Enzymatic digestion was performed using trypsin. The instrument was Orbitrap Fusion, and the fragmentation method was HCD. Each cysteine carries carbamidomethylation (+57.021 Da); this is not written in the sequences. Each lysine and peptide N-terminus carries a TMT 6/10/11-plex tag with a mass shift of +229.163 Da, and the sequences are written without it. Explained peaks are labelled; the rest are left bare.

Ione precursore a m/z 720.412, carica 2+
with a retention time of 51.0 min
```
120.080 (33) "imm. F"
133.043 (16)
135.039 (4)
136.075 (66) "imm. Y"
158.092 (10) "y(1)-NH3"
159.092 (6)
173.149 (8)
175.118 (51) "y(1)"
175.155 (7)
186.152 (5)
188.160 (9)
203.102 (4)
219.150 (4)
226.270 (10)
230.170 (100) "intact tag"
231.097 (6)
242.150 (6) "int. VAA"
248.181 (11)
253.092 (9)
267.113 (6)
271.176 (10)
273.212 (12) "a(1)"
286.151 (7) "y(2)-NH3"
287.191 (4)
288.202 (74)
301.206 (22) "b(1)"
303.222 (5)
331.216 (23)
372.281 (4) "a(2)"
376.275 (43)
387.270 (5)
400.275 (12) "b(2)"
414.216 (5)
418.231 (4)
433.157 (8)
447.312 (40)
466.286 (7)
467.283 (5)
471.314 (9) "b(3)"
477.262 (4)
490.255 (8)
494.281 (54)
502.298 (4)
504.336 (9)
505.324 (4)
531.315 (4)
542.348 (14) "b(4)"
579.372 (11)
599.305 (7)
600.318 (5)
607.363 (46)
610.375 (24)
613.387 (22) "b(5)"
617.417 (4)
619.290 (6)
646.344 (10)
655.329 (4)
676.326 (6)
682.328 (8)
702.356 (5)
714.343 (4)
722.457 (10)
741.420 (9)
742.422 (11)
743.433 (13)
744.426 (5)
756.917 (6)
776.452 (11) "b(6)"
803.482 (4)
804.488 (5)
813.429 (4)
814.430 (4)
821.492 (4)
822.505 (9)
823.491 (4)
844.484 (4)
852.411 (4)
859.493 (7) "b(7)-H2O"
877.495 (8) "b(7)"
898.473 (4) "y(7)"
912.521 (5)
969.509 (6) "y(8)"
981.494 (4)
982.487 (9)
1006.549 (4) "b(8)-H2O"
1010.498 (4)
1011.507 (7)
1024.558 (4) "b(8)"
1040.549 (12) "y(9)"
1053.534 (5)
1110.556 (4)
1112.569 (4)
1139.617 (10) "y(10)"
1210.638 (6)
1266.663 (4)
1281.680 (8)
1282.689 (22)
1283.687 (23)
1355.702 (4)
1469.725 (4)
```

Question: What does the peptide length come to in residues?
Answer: Peptide length = 11 residues.

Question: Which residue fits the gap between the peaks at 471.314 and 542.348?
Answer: With a residue mass of 71.037, alanine (A) matches the gap of 71.034.

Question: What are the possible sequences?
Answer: AVAAAYTFLQR
Match confidence: 99%